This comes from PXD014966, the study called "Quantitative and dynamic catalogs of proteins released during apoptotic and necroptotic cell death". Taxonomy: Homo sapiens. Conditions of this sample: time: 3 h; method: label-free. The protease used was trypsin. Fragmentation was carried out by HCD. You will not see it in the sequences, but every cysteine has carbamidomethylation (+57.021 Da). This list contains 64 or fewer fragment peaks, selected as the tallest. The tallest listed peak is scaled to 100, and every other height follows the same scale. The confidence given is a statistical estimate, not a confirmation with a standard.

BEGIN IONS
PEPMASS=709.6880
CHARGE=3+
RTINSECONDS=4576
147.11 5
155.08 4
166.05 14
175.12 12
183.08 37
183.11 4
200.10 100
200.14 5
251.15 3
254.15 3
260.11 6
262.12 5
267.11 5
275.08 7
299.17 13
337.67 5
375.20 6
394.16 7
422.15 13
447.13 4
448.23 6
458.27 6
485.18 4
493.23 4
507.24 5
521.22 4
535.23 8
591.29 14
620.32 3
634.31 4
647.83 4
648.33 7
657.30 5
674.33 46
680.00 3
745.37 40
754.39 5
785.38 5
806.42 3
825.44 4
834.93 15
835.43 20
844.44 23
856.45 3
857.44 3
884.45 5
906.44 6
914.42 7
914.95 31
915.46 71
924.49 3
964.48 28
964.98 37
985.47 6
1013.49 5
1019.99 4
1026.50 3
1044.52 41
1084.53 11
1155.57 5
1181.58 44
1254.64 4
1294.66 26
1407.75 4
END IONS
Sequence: AQVCGGFILHEAVAPECLR (0.99)
Formula: C92H147N27O27S2 | Monoisotopic mass: 2126.0401 Da | Explained intensity: 73% | Bonds covered: 13 of 18 | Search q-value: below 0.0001 | Protein: Alanine--tRNA ligase, mitochondrial (AARS2, Q5JTZ9) | Position in protein: 593-611 | Organism: Homo sapiens | Observed mass: 2126.042 Da
Ion assignments:
200.10 → b2
674.33 → y5
1181.58 → y10
1044.52 → y9
745.37 → y6
964.98 → y17²⁺ isotope
183.08 → b2-NH3
914.95 → y16²⁺
964.48 → y17²⁺
1294.66 → y11
844.44 → y7
835.43 → y15²⁺ isotope
834.93 → y15²⁺
591.29 → y10²⁺
422.15 → internal CGGF
299.17 → b3
175.12 → y1
275.08 → internal CGG
448.23 → y3
906.44 → y16-NH3²⁺
375.20 → internal GGFI
260.11 → internal VC
337.67 → y5²⁺
267.11 → internal HE
657.30 → y5-NH3
262.12 → internal GGF
1407.75 → y12
1019.99 → y18-NH3²⁺
647.83 → y11²⁺
806.42 → y14²⁺
251.15 → internal LH
1026.50 → y9-H2O